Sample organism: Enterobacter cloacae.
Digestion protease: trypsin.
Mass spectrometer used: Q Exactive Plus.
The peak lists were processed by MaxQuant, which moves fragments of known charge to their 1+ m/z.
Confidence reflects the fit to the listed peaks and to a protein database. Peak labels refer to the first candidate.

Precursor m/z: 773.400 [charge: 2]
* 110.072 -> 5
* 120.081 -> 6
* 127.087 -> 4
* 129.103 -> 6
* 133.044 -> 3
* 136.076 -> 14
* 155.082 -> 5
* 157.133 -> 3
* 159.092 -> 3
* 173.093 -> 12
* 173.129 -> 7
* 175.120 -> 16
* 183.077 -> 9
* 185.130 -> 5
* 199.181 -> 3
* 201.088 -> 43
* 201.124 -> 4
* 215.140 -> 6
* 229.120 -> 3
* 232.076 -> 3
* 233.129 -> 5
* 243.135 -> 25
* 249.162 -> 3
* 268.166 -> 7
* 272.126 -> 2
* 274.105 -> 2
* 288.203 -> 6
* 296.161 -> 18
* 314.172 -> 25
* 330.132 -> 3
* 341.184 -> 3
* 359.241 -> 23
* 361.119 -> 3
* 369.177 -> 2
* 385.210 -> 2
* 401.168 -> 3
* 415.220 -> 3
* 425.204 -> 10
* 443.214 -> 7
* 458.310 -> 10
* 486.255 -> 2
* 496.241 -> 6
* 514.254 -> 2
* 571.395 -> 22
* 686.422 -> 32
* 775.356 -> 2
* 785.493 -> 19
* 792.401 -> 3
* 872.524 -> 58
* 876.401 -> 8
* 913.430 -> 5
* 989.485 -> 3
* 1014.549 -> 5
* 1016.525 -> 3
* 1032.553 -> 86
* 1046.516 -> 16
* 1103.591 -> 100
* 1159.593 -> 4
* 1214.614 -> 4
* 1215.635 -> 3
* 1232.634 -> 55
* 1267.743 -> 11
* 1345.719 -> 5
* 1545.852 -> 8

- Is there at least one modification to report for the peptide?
  Yes. To be listed: carbamidomethylation on C6.

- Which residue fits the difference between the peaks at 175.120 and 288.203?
  The distance between the peaks is 113.083, which fits the residue mass of leucine or isoleucine (L/I), 113.084.

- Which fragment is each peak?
  y10	1103.591
y9	1032.553
y8	872.524
y11	1232.634
b2	201.088
y6	686.422
b3	314.172
internal LE	243.135
y3	359.241
y5	571.395
y7	785.493
b3-H2O	296.161
y1	175.120
a2	173.093
y4	458.310
b4-H2O	425.204
b2-H2O	183.077
b4	443.214
internal LE-CO	215.140
b5-H2O	496.241
y2	288.203
y12	1345.719
y9-H2O	1014.549
internal AL	185.130
y11-H2O	1214.614
internal DL-CO	201.124
internal AL-CO	157.133
internal EAC[+57.0215]	361.119
immonium C(cam)	133.044
internal AC[+57.0215]	232.076
a4	415.220
internal DL	229.120
a5	486.255
internal ALEA	385.210
b5	514.254

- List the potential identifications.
  EALEAC[+57.0215]SVDLVALR
Estimated probability: 99%

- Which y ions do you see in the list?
  y1, y2, y3, y4, y5, y6, y7, y8, y9, y10, y11 and y12.

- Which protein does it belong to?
  ATP-dependent Clp protease ATP-binding subunit ClpA (DA103_12130, A0A2T4Y0E3), residues 42 to 55; it is shared, with other genes numbering 6.

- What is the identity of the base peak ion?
  m/z 1103.591, ion y10, the last 10 residues (ACSVDLVALR), charge 1+.